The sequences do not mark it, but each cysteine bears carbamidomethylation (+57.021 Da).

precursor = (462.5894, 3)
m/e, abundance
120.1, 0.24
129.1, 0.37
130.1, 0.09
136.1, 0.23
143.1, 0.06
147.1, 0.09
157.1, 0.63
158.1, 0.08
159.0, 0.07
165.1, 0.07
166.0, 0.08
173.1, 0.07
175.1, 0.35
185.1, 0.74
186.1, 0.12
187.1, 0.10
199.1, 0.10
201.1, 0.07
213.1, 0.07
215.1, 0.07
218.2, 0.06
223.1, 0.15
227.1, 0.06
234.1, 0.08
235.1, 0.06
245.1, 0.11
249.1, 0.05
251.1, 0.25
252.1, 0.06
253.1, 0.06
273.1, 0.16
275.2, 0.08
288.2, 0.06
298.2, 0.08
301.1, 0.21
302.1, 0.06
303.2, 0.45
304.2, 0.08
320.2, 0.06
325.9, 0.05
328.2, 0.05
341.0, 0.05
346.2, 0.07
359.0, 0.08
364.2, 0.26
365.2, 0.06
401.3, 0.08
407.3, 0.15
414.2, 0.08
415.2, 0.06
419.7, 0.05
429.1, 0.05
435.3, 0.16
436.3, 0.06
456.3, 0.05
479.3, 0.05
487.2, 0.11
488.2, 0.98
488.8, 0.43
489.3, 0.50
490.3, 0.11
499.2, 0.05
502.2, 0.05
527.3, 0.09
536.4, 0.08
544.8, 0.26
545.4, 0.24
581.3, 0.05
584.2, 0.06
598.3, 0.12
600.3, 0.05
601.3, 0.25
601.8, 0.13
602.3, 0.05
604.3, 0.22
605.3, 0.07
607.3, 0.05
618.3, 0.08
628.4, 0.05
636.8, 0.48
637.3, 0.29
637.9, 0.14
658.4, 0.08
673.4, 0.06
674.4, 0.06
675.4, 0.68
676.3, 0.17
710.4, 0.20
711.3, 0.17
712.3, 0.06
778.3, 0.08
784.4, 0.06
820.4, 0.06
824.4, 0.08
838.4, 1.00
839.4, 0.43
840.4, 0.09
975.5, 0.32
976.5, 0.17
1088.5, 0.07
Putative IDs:
- ALLIHYIQDSGR, 99%
Modified residues: none; Formula: C62H100N18O18; Calculated monoisotopic mass: 1384.7463 Da; Precursor error: +0.1 ppm; Intensity explained: 43%; Source protein: Zinc finger and BTB domain-containing protein 8B (ZBTB8B, Q8NAP8); Residues: 51-62; Organism: Homo sapiens; Precursor neutral mass: 1384.746 Da; Residues whose order the peaks leave open: A1-L2, I7-G11
Peak assignments: y1+ +R (175.1); y6+ (675.4); y7+ +Y (838.4); y7++ (419.7); y8+ +H (975.5); y8++ (488.2); y9+ +I (1088.5); y9++ (544.8); y10++ +L (601.3); y10+++ (401.3); b2+ +AL (185.1); b3+ +L (298.2); b5++ +IH (275.2); y2-NH3+ (215.1); y3-H2O+ (301.1); y7-H2O+ (820.4); a2+ or y1-H2O+ (157.1); immonium Y (136.1); y6+ isotope (676.3); y7+ isotope (839.4); y8+ isotope (976.5)

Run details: Sampled organism(s): Homo sapiens. The sample: material: cervical cytology cells (ThinPrep liquid-based sample); method: Orbitrap Fusion, DDA. The protease here was trypsin. Fragments were measured at unit resolution, so match them within 0.5 m/z.